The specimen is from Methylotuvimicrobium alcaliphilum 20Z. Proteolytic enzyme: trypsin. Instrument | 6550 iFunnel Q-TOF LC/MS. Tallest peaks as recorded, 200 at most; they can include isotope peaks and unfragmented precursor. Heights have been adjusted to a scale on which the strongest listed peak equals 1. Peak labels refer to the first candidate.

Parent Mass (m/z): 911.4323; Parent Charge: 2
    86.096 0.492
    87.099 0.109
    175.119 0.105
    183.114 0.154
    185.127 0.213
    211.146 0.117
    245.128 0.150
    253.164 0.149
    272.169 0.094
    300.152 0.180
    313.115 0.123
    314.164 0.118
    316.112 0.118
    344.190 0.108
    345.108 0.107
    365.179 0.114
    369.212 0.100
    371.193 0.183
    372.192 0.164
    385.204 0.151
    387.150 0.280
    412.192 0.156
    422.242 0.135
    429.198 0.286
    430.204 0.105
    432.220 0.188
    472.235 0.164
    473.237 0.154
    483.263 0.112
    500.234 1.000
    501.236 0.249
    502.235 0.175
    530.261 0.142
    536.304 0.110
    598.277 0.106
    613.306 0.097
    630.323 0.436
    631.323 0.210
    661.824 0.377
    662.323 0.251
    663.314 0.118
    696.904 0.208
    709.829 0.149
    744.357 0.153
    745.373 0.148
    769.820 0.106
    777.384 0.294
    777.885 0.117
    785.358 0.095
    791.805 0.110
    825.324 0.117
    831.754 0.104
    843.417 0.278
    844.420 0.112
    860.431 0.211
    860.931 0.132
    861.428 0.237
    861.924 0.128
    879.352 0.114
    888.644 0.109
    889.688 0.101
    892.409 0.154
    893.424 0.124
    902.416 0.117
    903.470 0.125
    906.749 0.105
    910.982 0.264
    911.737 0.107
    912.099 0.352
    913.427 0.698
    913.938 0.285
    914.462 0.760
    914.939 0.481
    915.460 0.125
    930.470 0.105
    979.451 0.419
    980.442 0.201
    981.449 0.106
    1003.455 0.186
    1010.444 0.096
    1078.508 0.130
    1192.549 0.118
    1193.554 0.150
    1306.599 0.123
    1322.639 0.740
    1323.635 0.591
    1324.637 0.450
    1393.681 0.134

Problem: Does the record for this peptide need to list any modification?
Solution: Nope.

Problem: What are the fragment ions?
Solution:
- 175.119: y1
- 432.220: y3
- 630.323: y5
- 777.384: y6
- 892.409: y7
- 979.451: y8
- 1078.508: y9
- 613.306: y10^2
- 1322.639: y11
- 661.824: y11^2
- 1393.681: y12
- 185.127: b2
- 429.198: b4
- 500.234: b5
- 744.357: b7
- 843.417: b8
- 930.470: b9
- 1192.549: b11
- 902.416: precursor-H2O^2
- 245.128: internal PF
- 316.112: internal AED
- 387.150: internal AEDA
- 86.096: imm L/I
- 87.099: imm L/I isotope
- 430.204: b4 isotope
- 501.236: b5 isotope
- 502.235: b5 2nd isotope
- 631.323: y5 isotope
- 662.323: y11^2 isotope
- 844.420: b8 isotope
- 1193.554: b11 isotope
- 1323.635: y11 isotope
- 1324.637: y11 2nd isotope

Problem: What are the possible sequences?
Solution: {"LAEDAPFVSDFPTQER": "98%"}